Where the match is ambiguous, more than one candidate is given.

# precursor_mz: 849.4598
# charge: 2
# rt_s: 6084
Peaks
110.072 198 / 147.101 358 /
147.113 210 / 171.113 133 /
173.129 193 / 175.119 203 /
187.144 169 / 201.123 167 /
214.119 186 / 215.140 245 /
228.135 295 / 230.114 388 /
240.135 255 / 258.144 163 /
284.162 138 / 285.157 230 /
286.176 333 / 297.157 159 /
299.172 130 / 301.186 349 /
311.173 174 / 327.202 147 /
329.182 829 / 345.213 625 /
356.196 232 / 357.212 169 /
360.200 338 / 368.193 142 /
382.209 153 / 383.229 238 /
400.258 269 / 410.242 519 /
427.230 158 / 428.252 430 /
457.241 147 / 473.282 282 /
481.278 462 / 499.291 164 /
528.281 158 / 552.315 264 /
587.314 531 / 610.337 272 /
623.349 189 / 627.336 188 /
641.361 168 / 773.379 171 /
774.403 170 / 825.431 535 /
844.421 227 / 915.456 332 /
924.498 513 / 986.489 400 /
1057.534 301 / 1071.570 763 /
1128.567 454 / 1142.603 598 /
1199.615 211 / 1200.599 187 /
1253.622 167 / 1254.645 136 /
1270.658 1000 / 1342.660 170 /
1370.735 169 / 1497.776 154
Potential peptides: {"VTGAVQAFVSQHLGQR": "99%"}
Modified residues: none; Theoretical neutral mass: 1696.9009 Da; Error: +2.4 ppm; Intensity explained: 51%; Protein match: Uncharacterized protein (CHLRE_09g392282v5, A0A2K3DE97); Protein's organism: Chlamydomonas reinhardtii; Observed mass: 1696.905 Da
Labelled peaks: 110.072 (immonium H), 171.113 (int. AV), 173.129 (a2), 175.119 (y1), 201.123 (b2), 228.135 (int. VQ), 230.114 (int. TGA), 240.135 (b3-H2O), 258.144 (b3), 299.172 (int. AVQ), 301.186 (a4), 311.173 (b4-H2O), 329.182 (b4), 360.200 (y3), 410.242 (b5-H2O), 428.252 (b5), 473.282 (y4), 610.337 (y5), 627.336 (b7), 774.403 (b8), 825.431 (y7), 924.498 (y8), 1071.570 (y9), 1142.603 (y10), 1253.622 (y11-NH3), 1270.658 (y11), 1497.776 (y14)

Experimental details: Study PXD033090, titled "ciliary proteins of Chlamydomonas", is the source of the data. The sample is from Chlamydomonas reinhardtii. The study asks how different transition zone proteins control the protein composition of cilia in Chlamydomonas reinhardtii. Cilia were isolated from wild type and three transition zone mutants (tctn1, cep290, nphp4) and profiled by label-free proteomics. Recorded for this sample: strain: 21gr (CC-1690, mt+); genotype: wild type; material: cilia. Proteins were subjected to digestion with trypsin. Acquisition details: instrument Q Exactive HF, fragmentation HCD.